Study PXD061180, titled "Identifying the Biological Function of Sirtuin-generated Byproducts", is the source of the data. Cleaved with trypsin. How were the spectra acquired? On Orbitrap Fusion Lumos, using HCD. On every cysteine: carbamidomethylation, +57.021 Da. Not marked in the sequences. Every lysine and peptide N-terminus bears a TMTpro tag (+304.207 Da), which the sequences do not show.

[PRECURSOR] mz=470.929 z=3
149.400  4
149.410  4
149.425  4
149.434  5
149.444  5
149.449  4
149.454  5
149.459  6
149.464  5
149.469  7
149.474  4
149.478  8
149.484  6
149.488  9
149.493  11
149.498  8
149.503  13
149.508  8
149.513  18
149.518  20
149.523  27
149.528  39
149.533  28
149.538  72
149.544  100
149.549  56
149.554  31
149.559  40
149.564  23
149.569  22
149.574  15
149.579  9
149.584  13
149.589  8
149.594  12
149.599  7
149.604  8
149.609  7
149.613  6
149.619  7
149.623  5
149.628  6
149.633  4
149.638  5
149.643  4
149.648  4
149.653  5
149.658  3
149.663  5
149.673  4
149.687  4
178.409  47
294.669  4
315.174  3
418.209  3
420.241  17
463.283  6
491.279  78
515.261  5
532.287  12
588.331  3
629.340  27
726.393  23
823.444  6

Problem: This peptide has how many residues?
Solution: The peptide is 10 residues long.

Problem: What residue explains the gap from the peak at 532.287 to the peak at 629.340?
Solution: Gap 97.053: proline (P), residue mass 97.053.

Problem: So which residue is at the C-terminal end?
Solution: Arginine (R)

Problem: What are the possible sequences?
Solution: DAPPPPPPYR (prob. 0.99)

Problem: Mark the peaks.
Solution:
315.174 y5(2+)
418.209 y3-NH3
420.241 b1
463.283 a2
491.279 b2
515.261 y4-NH3
532.287 y4
588.331 b3
629.340 y5
726.393 y6
823.444 y7

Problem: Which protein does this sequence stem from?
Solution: WAS/WASL-interacting protein family member 2 (WIPF2, Q8TF74), residues 338 to 347.

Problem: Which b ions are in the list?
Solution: b1, b2 and b3.

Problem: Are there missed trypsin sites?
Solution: The peptide contains none.